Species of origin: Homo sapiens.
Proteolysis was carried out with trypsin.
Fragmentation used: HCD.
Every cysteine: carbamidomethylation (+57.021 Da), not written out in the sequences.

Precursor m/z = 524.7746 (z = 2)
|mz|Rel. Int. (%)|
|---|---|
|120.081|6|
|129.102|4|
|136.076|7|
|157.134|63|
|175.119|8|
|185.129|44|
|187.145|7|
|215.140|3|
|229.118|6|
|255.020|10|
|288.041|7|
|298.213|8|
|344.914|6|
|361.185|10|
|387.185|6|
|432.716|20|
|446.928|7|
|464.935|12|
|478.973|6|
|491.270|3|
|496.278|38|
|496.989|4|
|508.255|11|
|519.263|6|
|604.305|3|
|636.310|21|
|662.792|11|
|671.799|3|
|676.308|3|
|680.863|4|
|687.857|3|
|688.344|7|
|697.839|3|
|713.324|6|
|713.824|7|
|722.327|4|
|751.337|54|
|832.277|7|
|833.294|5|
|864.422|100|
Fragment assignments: y1 +R (175.12); y3 +GQ[+0.9840] (361.19); y4 +F (508.26); y5 +Q (636.31); y6 +D (751.34); y7 +I (864.42); y7 2+ (432.72); b2 +AI (185.13); b3 +I (298.21); a2 (157.13); internal-ID (229.12); imm F (120.08)
Call: AIIDQFGQ[+0.9840]R (firm)
Modified residues: deamidation on Q8
Mass error: -0.2 ppm
Explained intensity: 65%
Source protein: Rab proteins geranylgeranyltransferase component A 1 (CHM, P24386)
Residues: 418-426
Organism: Homo sapiens